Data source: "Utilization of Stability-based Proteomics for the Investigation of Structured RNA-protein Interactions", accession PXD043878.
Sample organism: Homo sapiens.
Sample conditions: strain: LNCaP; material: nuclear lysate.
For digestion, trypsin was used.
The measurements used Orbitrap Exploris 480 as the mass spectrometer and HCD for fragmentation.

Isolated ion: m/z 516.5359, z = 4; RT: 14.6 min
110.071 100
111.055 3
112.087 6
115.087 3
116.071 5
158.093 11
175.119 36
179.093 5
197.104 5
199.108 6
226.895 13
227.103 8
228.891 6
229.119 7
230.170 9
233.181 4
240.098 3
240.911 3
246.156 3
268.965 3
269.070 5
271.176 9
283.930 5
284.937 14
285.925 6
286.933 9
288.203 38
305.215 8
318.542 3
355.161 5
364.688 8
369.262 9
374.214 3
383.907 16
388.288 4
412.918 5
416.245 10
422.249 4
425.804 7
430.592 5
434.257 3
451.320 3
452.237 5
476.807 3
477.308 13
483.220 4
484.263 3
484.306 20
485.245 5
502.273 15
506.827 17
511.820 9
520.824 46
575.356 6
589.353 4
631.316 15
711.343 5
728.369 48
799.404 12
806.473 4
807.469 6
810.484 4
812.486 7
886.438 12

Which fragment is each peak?
175.119 -> y1 +R, 246.156 -> y2 +A, 374.214 -> y3 +Q, 502.273 -> y4 +Q, 631.316 -> y5 +E, 728.369 -> y6 +P, 364.688 -> y6(2+), 799.404 -> y7 +A, 886.438 -> y8 +S, 369.262 -> b1(2+) +[TMTpro]-K[TMTpro], 425.804 -> b2(2+) +I, 477.308 -> b3(2+) +C, 520.824 -> b4(2+) +S, 589.353 -> b5(2+) +H, 422.249 -> b6(3+) +S, 158.093 -> y1-NH3, 484.263 -> y4-H2O, 485.245 -> y4-NH3, 711.343 -> y6-NH3, 511.820 -> b4-H2O(2+), 199.108 -> PE-CO internal, 227.103 -> PE internal, 355.161 -> PEQ internal, 483.220 -> PEQQ internal, 110.071 -> imm(H), 112.087 -> imm(R-NH3), 305.215 -> cleaved tag

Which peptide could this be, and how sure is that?
* [TMTpro]-K[TMTpro]ICSHSAPEQQAR (confidence 99%)

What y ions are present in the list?
y1, y2, y3, y4, y5, y6, y7 and y8.

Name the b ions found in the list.
b1, b2, b3, b4, b5 and b6.

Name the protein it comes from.
Surfeit locus protein 6 (SURF6, O75683), residues 17 to 29.

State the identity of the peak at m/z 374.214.
Peak at m/z 374.214, assigned y3: the last 3 residues (QAR), charge 1+.